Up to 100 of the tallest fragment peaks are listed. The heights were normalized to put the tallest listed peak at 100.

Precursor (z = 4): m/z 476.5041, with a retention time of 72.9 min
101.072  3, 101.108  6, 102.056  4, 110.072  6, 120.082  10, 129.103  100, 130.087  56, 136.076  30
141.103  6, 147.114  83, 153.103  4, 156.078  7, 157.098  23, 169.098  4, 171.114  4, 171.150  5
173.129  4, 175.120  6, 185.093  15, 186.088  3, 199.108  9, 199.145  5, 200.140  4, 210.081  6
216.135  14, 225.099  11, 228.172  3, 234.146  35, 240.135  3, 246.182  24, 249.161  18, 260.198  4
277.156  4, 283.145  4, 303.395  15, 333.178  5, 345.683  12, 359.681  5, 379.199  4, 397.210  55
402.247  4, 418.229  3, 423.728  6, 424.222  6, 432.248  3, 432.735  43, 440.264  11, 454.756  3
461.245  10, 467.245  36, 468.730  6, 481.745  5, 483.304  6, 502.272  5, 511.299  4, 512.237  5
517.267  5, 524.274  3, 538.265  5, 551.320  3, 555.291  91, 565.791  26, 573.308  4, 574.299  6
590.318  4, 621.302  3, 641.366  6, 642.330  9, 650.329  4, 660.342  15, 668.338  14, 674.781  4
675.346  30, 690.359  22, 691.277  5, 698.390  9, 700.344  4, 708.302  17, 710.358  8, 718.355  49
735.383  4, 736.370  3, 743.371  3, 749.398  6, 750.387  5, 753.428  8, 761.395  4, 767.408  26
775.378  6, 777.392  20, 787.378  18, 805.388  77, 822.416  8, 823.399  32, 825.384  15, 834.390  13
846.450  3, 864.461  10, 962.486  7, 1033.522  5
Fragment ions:
101.108 → a1
102.056 → E immonium
129.103 → y1-H2O
130.087 → y1-NH3
147.114 → y1
240.135 → b2-H2O
333.178 → y3
432.248 → y4
481.745 → y9^2
502.272 → b4
517.267 → y10^2
524.274 → b15^3
565.791 → y11^2
573.308 → b5
590.318 → y6
642.330 → b6-H2O
660.342 → b6
749.398 → y15-NH3^2
834.390 → y8
962.486 → y9
1033.522 → y10
Putative IDs:
1) KEMLASLPAKDEGTVGEK 0.99
Elemental formula: C81H139N21O29S
Calculated monoisotopic mass: 1901.9768 Da
Error: +5.5 ppm
Intensity explained: 26%
Backbone bonds with an ion: 11 of 17
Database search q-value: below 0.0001
Stretches of unproven order: K1-L4, D11-E12, G13-T14, G16-E17

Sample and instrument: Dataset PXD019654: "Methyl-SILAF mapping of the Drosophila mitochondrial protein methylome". Biological source: Drosophila melanogaster. Enzymatic digestion was performed using trypsin. Tandem mass spectra were obtained by HCD.